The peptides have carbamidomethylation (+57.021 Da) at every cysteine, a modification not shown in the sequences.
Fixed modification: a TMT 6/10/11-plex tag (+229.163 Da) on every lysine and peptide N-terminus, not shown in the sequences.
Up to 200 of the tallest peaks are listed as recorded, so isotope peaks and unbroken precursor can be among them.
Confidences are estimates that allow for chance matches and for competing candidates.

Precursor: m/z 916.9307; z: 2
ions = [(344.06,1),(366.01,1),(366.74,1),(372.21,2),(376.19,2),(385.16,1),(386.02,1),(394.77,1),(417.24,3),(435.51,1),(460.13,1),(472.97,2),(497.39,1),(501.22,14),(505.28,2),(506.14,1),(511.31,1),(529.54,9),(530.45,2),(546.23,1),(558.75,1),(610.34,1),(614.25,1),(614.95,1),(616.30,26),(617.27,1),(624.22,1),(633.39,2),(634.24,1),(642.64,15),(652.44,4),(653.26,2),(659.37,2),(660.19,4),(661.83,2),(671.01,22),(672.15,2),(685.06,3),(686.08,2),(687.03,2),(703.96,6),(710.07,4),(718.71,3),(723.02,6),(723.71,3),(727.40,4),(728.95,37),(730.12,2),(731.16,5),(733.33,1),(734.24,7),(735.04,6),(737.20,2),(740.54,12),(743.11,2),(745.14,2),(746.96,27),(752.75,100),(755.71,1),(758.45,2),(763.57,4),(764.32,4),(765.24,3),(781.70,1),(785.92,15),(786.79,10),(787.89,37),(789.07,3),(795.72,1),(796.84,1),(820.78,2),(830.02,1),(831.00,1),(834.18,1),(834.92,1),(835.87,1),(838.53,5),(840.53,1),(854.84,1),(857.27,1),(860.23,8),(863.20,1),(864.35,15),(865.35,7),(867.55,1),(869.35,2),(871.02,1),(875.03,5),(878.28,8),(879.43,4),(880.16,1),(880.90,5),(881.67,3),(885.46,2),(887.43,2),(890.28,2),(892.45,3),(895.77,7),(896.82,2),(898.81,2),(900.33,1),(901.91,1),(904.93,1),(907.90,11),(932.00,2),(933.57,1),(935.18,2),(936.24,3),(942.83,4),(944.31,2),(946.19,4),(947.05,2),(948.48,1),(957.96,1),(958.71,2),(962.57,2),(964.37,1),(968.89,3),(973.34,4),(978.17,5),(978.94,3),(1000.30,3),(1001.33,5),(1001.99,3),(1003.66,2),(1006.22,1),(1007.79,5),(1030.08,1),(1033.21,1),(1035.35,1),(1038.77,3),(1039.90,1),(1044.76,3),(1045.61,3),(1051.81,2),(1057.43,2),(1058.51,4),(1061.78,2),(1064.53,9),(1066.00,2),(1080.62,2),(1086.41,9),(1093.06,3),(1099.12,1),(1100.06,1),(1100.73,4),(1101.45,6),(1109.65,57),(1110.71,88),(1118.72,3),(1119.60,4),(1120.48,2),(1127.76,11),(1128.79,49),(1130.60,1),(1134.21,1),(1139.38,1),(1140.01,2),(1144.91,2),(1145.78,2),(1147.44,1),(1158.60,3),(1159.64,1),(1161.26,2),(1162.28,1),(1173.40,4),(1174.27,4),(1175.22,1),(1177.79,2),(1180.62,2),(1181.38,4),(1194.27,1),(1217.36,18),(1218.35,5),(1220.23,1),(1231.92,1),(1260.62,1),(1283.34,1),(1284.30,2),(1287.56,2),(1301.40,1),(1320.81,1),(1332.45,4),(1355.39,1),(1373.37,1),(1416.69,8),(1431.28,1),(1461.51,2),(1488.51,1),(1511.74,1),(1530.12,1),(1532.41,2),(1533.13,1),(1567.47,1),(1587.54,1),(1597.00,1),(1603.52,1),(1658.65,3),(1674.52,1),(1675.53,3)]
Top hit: AAEDMPEAEQDLER (confident, 99%)
PTMs: only the fixed ones
Chemical formula: C72[13C]4H122N19[15N]O30S
Backbone bonds with an ion: 8 of 13
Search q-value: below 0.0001
Species: Mus musculus
Residues the ladder does not order: A1-A2, P6-E7, A8-E9, Q10-D11, L12-E13
Assigned peaks: 417.24 y3, 660.19 y5, 860.23 y7, 1086.41 y9, 1217.36 y10, 1332.45 y11, 372.21 b2, 501.22 b3, 616.30 b4, 973.34 b7, 1173.40 b9, 1416.69 b11, 1658.65 b13, 907.90 parent-H2O^2, 617.27 b4 iso1, 1218.35 y10 iso1

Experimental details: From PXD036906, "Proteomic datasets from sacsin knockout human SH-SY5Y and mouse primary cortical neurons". Taxonomy: Mus musculus. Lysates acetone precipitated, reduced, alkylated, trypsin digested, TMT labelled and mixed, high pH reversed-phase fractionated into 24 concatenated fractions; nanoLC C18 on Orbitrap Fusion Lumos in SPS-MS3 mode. The protein sample was treated with trypsin for digestion. Fragmentation type: CID. Expect fragment mass errors of up to 0.5 m/z.